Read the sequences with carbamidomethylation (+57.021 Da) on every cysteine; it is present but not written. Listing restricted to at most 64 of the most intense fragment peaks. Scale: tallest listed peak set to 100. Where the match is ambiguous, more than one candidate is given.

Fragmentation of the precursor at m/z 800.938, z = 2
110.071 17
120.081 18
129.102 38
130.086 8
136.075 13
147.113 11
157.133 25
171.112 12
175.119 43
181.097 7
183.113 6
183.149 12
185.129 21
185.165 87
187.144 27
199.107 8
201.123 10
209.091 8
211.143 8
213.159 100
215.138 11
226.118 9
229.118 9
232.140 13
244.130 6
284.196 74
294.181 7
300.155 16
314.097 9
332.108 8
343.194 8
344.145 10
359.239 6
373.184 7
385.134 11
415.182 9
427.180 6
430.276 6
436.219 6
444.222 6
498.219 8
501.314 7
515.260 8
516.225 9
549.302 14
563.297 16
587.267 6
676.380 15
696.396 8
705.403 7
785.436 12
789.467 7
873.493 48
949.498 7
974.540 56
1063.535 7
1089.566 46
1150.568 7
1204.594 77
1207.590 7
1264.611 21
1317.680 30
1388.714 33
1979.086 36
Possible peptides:
1) LVALDDTAPGFAAALR [99%]
Modifications: none | Matched intensity: 67% | Cleavages seen: 11 of 15 | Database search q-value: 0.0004 | Organism: Spodoptera frugiperda | Residues the ladder does not order: L1-V2, A8-P9, G10-F11, A14-L15
Fragment assignments:
y1: 175.119
y3: 359.239
y4: 430.276
y5: 501.314
y7: 705.403
y9: 873.493
y10: 974.540
y11: 1089.566
y12: 1204.594
y13: 1317.680
y14: 1388.714
b2: 213.159
b3: 284.196
y8-NH3: 785.436
a2: 185.165
internal-AL-CO: 157.133
internal-VA: 171.112
internal-AL: 185.129
internal-LD-CO: 201.123
internal-APG: 226.118
internal-LD: 229.118
internal-ALD: 300.155
internal-DDT-H2O: 314.097
internal-DDT: 332.108
internal-LDD: 344.145
internal-APGF: 373.184
internal-ALDD: 415.182
internal-PGFAA: 444.222
internal-PGFAAA: 515.260
imm(F): 120.081

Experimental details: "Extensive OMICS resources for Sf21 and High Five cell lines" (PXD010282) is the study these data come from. Organisms in this study: Spodoptera frugiperda and Trichoplusia ni. Conditions of this sample: strain: Sf21; material: cells; extract: tryptic peptides, high pH reversed-phase prefractionated; method: MaxQuant Andromeda peak list, HCD FTMS. Cleavage enzyme: trypsin. Note that fragments of known charge are reported as if singly charged.